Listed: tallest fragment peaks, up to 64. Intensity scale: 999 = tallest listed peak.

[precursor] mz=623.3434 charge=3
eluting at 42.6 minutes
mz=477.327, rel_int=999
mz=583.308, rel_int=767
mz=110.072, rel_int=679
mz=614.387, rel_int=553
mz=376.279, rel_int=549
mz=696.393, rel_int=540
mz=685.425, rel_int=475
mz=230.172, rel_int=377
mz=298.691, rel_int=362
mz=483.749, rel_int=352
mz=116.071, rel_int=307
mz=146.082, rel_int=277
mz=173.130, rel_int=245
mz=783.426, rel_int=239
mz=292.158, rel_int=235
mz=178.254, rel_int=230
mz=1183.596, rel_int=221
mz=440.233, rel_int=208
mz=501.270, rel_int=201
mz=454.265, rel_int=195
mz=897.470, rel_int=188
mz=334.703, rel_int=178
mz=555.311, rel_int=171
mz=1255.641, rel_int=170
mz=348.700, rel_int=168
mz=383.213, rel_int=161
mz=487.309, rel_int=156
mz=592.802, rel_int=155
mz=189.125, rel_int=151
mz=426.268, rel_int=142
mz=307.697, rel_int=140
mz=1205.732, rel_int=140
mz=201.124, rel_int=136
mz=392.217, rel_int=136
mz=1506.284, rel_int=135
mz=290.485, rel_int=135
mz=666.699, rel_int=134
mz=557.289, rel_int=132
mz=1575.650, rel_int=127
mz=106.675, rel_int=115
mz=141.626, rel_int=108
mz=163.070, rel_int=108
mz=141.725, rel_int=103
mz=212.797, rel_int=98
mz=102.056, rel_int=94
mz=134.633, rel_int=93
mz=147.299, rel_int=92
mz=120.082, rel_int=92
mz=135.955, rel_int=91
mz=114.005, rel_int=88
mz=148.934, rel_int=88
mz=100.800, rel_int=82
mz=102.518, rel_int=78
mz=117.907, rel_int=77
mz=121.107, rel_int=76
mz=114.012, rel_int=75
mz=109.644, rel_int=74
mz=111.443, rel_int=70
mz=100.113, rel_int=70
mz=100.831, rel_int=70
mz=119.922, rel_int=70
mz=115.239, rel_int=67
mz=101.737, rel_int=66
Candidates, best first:
  (tmt)-SHEISNSQAAHTK(tmt) | 0.99
Elemental formula: C73[13C]8H132N22[15N]2O26 | Precursor mass error: +7.0 ppm | Matched intensity: 66% | Source protein: Methyl-accepting chemotaxis sensory transducer (Dhaf_0164, B8FZE9) | Position in protein: 245-257 | Observed mass: 1867.008 Da | Order not shown by the fragments: S1-H2, S7-A9
Identified fragments: immonium E 102.056 | immonium H 110.072 | internal IS-CO 173.130 | internal IS 201.124 | whole tag 230.172 | b3^2+ 292.158 | y3-H2O^2+ 298.691 | y3^2+ 307.697 | y4-NH3^2+ 334.703 | b4^2+ 348.700 | y1 376.279 | b5-H2O^2+ 383.213 | b5^2+ 392.217 | a2 426.268 | b6-H2O^2+ 440.233 | b2 454.265 | y2 477.327 | b7-H2O^2+ 483.749 | a3 555.311 | b3 583.308 | y3 614.387 | y4 685.425 | b4 696.393 | b5 783.426 | b6 897.470 | b9 1183.596

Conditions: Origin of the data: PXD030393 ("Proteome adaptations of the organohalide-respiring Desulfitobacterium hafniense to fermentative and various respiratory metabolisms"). The material is from Desulfitobacterium hafniense DCB-2. Desulfitobacterium hafniense strain DCB-2 was grown in six conditions (pyruvate fermentation and five respiratory combinations of electron donors: pyruvate, lactate, H2; and acceptors: fumarate, the organohalide 3-chloro-4-hydroxyphenylacetate) to identify proteins linked to each energy metabolism. Triplicate cultures (18 samples) were split over two TMT10plex sets with a pooled bridge channel, each set fractionated into 12 OFF-Gel fractions. The sample: strain: DCB-2; material: cells; extract: OFF-Gel peptide fraction; fraction: 10. Peptides were generated by digestion with trypsin. Acquisition details: instrument Orbitrap Fusion Lumos, fragmentation HCD.